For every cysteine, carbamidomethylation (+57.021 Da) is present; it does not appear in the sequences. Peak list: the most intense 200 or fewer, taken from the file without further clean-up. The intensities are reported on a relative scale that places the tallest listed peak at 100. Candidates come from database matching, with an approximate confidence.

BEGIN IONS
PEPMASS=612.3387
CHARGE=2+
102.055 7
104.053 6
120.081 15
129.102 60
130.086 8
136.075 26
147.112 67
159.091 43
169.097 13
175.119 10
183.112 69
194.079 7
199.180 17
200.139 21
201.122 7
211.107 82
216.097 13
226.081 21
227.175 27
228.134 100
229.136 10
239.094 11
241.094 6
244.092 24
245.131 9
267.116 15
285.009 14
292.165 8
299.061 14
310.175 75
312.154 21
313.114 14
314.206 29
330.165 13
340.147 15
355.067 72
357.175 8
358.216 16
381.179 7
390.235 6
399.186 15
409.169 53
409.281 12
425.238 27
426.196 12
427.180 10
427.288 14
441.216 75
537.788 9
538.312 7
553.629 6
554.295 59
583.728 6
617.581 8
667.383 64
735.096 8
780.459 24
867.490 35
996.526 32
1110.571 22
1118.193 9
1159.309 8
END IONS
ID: LNESILLM(ox)FK 99%
Modified residues: oxidation on M8
Mass error: -0.2 ppm
Intensity explained: 67%
Protein: Uncharacterized protein (DASC09_020490, A0AAV5QJX4)
Position in protein: 38-47
Observed mass: 1222.663 Da
Fragment matches:
m/z 102.055: Imm-E
m/z 104.053: Imm-M
m/z 120.081: Imm-F
m/z 129.102: y(1)-H2O
m/z 130.086: y(1)-NH3
m/z 147.112: y(1)
m/z 183.112: internal-SI-H2O
m/z 199.180: internal-IL-CO
m/z 200.139: a(2)
m/z 201.122: internal-SI
m/z 211.107: b(2)-NH3
m/z 216.097: internal-NE-CO
m/z 226.081: internal-NE-H2O
m/z 227.175: internal-IL
m/z 228.134: b(2)
m/z 229.136: b(2)+i
m/z 244.092: internal-NE
m/z 312.154: internal-ESI-H2O
m/z 314.206: internal-SIL
m/z 330.165: internal-ESI
m/z 340.147: b(3)-NH3
m/z 357.175: b(3)
m/z 425.238: y(7)-H2O²⁺
m/z 426.196: b(4)-H2O
m/z 427.180: b(4)-NH3
m/z 427.288: internal-SILL
m/z 441.216: y(3)
m/z 554.295: y(4)
m/z 667.383: y(5)
m/z 780.459: y(6)
m/z 867.490: y(7)
m/z 996.526: y(8)
m/z 1110.571: y(9)

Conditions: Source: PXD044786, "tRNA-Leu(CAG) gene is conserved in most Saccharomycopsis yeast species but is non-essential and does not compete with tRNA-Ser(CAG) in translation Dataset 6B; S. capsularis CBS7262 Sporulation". Origin (species): Saccharomycopsis capsularis. Cells scraped from YM agar after 24 days at 25°C; PreOmics iST lysis and LysC/trypsin digestion, with or without iST pseudo-fractionation; nanoLC C18 with 60 or 180 min gradient; Q Exactive DDA top-12 HCD. Proteolysis: trypsin. Mass spectrometer used: Q Exactive. The software merged each recognised isotope cluster into one peak at charge 1.